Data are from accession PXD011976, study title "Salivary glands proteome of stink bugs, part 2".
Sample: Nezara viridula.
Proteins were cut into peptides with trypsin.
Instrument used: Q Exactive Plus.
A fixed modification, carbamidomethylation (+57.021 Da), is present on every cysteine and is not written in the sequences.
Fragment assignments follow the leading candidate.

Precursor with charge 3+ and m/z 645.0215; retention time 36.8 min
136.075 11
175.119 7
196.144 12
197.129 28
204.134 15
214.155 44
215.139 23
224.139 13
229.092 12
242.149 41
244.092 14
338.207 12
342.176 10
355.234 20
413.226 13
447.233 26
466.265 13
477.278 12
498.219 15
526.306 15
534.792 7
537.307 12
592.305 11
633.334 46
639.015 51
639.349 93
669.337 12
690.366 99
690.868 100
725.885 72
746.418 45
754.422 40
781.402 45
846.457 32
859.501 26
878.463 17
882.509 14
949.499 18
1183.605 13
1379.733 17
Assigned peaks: 175.119 y1; 413.226 y3; 526.306 y4; 754.422 y6; 882.509 y7; 477.278 y8++; 534.792 y9++; 1183.605 y10; 592.305 y10++; 1379.733 y12; 690.366 y12++; 725.885 y13++; 846.457 y15++; 242.149 b2; 355.234 b3; 633.334 y11-NH3++; 781.402 y14-NH3++; 224.139 b2-H2O; 338.207 b3-NH3; 466.265 b4-NH3; 537.307 b5-NH3; 214.155 a2; 639.015 precursor-H2O+++; 639.349 precursor-NH3+++; 197.129 PV internal; 498.219 PVDDA internal; 690.868 y12++ M+1
Shortlist:
#1 QLLQAPVDDAKDILHTR	0.99
Chemical formula: C84H141N25O27; Error: -0.1 ppm; Backbone bonds with an ion: 12 of 16; Protein's organism: Nezara viridula; Order not fixed by the main ion series: Q1-L2, P6-V7, D12-I13, H15-T16